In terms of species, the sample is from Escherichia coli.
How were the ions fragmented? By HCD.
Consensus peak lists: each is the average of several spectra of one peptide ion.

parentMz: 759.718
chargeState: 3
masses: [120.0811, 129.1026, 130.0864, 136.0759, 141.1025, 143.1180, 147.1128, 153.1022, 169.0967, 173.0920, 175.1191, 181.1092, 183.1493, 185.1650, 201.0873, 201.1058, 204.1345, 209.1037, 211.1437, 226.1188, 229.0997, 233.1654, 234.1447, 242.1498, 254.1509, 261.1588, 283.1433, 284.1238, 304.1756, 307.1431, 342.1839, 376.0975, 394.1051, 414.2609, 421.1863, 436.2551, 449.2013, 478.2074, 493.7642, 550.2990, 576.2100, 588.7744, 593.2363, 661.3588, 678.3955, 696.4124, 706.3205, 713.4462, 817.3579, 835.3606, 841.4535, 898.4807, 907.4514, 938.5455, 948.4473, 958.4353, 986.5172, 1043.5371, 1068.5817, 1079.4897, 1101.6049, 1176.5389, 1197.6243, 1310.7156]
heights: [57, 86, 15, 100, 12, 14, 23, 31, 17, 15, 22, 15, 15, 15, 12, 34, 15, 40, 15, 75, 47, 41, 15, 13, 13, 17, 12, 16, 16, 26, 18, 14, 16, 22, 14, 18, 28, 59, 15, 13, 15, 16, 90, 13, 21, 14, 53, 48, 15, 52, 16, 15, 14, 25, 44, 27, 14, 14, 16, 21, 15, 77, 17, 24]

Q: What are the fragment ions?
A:
147.1128,y_1
307.1431,y_2
421.1863,y_3
478.2074,y_4
593.2363,y_5
706.3205,y_6
835.3606,y_7
948.4473,y_8
1079.4897,y_9
1176.5389,y_10
588.7744,y_10 2+
261.1588,b_2
938.5455,b_8
1101.6049,b_9
129.1026,y_1-H2O
130.0864,y_1-NH3
576.2100,y_5-NH3
817.3579,y_7-H2O
696.4124,b_6-NH3
233.1654,a_2
183.1493,internal PL-CO
201.1058,internal PM-CO
211.1437,internal PL
226.1188,internal PQ
229.0997,internal PM
342.1839,internal PMI
550.2990,internal PLNPQ
120.0811,imm. F
136.0759,imm. Y

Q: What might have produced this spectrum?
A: FLKPLNPQYPMIEIN[Deamidated]GNC[Carbamidomethyl]K (confident)

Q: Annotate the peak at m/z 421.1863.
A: That's y_3 at m/z 421.1863, in other words the last 3 residues (NCK), charge 1+.

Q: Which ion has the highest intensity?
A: m/z 136.0759 is imm. Y: the immonium ion of tyrosine.

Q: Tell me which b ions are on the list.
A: b2, b8 and b9.